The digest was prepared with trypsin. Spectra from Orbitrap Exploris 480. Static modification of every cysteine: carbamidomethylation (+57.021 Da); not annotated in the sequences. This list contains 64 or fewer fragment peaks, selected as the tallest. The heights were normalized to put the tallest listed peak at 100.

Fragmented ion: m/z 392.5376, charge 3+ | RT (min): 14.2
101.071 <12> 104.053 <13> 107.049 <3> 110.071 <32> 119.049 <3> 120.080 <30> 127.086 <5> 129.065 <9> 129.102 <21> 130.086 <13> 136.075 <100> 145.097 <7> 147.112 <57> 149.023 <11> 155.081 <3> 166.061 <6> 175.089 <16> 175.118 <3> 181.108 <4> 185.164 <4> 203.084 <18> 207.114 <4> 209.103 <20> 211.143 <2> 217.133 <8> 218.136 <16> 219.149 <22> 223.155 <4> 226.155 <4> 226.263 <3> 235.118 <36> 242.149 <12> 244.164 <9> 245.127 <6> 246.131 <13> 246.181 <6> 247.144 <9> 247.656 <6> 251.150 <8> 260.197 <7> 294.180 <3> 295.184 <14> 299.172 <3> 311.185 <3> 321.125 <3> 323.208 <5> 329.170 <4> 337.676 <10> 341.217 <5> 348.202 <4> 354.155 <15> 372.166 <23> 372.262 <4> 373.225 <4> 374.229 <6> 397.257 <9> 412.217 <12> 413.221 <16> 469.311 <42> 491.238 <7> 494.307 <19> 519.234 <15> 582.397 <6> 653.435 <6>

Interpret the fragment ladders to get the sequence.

Neutral mass 1174.591 Da (precursor m/z 392.5376, 3+).

With water plus a proton (19.018) as the starting point, the y ladder from the C-terminus reads:
y1 147.112: +128.094 = K
y2 260.197: +113.085 = L/I
y3 397.257: +137.060 = H
y4 494.307: +97.050 = P
Difference between MH+ and the last y ion: 681.29 = a gap (residues unknown)

Start at 1.007 (a proton) and follow the b series from the N-terminus:
b2 209.103: +208.096 = a gap that fits A + H (order open)
b3 372.166: +163.063 = Y
b4 519.234: +147.068 = F

b 519.234 plus y 494.307 differs from the neutral mass plus two protons by 163.06 = Y

From these steps alone: [208.096 Da]YFYPHLK. L stands for leucine or isoleucine, which have the same mass.

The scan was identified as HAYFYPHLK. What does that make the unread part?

HA weighs 208.096, for the gap of 208.096.
Whole peptide: calculated 1174.592 Da, measured 1174.591.

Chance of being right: 99%
Assigned peaks:
immonium Y 136.075
y1 147.112
internal PH 235.118
immonium H 110.071
immonium F 120.080
b3 372.166
y1-H2O 129.102
b2 209.103
y4 494.307
b3-H2O 354.155
b4 519.234
y1-NH3 130.086
y3 397.257
internal HL 251.150
a4 491.238
y2 260.197
y4++ 247.656
a2 181.108
internal PHL 348.202
internal HL-CO 223.155